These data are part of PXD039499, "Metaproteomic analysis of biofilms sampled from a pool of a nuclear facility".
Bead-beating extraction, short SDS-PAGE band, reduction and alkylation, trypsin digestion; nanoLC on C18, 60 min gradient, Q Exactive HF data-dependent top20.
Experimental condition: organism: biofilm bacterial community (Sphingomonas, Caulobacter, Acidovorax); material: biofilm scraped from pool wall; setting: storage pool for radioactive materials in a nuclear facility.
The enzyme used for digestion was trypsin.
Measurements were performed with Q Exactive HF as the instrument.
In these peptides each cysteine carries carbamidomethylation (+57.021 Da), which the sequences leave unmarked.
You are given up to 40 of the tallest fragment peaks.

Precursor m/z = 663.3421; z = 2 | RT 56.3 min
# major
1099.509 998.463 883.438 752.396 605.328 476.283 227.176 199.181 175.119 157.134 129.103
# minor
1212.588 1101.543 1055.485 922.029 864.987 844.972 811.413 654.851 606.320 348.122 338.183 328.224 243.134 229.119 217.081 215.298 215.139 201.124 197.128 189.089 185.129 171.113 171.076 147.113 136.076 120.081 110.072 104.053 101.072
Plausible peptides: {"LLTDMFETTVR": "almost certain"}
PTMs: none; Molecular formula: C58H96N14O19S; Monoisotopic mass: 1324.6697 Da; Intensity explained: 76%; Backbone bonds with an ion: 8 of 10; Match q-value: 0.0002; Precursor neutral mass: 1324.670 Da; Order not fixed by the main ion series: T8-V10
Assigned peaks: M immonium 104.053; F immonium 120.081; y1 175.119; internal-TD-CO 189.089; internal-LT-H2O 197.128; a2 199.181; internal-TV 201.124; internal-LT 215.139; internal-TD 217.081; b2 227.176; b3 328.224; internal-TDM 348.122; y4 476.283; y5 605.328; y6 752.396; y7 883.438; y8 998.463; y9 1099.509; y10 1212.588